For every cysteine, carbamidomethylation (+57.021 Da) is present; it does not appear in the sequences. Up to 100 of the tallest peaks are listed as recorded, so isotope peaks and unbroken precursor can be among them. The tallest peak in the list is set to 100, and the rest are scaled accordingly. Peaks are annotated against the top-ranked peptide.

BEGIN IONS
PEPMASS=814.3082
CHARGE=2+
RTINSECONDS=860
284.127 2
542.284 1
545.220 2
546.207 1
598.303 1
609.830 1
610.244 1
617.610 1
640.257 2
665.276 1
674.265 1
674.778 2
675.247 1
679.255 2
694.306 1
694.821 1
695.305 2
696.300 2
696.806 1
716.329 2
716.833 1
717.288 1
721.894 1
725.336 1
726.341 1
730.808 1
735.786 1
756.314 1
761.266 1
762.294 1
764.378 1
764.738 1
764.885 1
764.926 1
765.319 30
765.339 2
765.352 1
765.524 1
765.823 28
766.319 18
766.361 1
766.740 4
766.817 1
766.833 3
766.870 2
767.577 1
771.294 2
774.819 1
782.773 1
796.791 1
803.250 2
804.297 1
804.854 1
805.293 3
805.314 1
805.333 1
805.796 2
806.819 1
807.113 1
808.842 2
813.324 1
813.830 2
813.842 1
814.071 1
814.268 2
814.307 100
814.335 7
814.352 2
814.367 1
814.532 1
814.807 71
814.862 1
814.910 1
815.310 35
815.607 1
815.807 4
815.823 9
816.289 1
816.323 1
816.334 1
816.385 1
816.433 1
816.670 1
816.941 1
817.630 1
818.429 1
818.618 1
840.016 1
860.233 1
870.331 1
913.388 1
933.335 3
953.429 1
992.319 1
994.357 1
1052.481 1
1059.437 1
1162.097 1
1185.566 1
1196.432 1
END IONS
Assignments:
546.207  y3 +Y[+79.9663]QR
675.247  y4 +E
804.297  y5 +E
933.335  y6 +E
545.220  y7^2+ +R
674.265  y9^2+ +EE
730.808  y10^2+ +I
765.319  parent-H3PO4^2+
805.293  parent-H2O^2+
814.307  parent^2+
805.796  parent-H2O^2+ iso1
Best match: S[+79.9663]IEEREEEY[+79.9663]QR
Match probability: 0.99
Mods: phosphorylation on S1 and phosphorylation on Y9
Chemical formula: C60H96N18O31P2
Theoretical neutral mass: 1626.5964 Da
Matched intensity: 35%
Bond coverage: 7 of 10
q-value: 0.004
Precursor neutral mass: 1626.602 Da
Stretches of unproven order: Y9-R11

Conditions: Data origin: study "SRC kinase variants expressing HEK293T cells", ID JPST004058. The sample comes from Homo sapiens. The protein sample was treated with trypsin for digestion.